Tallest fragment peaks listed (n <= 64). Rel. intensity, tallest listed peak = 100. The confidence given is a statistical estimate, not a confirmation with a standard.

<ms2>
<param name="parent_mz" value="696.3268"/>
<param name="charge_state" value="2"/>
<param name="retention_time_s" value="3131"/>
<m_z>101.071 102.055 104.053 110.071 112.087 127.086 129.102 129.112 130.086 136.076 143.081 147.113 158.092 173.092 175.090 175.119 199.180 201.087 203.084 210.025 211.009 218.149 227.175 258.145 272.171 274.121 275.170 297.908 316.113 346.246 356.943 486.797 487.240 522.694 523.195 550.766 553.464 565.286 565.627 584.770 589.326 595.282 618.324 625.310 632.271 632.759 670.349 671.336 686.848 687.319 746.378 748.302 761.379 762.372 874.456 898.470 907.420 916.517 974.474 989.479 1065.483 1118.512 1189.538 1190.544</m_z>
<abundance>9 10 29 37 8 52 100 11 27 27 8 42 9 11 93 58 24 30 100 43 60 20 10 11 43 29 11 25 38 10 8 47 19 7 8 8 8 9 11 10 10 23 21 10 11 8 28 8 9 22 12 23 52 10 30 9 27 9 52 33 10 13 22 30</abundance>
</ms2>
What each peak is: 147.11 is y1 +K, 218.15 is y2 +A, 346.25 is y3 +K, 589.33 is y5 +QD, 761.38 is y7 +GD, 874.46 is y8 +L, 989.48 is y9 +D, 1118.51 is y10 +E, 595.28 is y11^2 +A, 203.08 is b2 +AM, 274.12 is b3 +A, 129.10 is y1-H2O, 130.09 is y1-NH3, 550.77 is y10-H2O^2, 175.09 is a2, 687.32 is p-H2O^2, 316.11 is internal-AED, 101.07 is Imm-Q, 102.06 is Imm-E, 104.05 is Imm-M
Candidate peptides:
  AMAEDLGDQDKAK, 99%
Modifications: none
Monoisotopic mass: 1390.6398 Da
Error: -0.6 ppm
Intensity explained: 44%
Cleavages seen: 9 of 12
Source protein: RNA polymerase-associated protein RTF1 homolog (RTF1, Q92541)
Protein's organism: Homo sapiens
Measured neutral mass: 1390.639 Da
Residues the ladder does not order: A1-M2, G7-D8, Q9-D10

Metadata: The sample comes from Homo sapiens. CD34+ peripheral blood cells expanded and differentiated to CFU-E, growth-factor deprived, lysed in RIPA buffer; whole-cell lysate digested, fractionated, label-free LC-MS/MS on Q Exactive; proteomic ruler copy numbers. Sample conditions: strain: primary erythroid progenitor (CFU-E) cells; material: whole cell lysate; clinical group: healthy donor; treatment: unstimulated, growth factor deprived; method: label-free LC-MS/MS, Q Exactive. Digestion of the proteins employed trypsin. The experiment used HCD for fragmentation.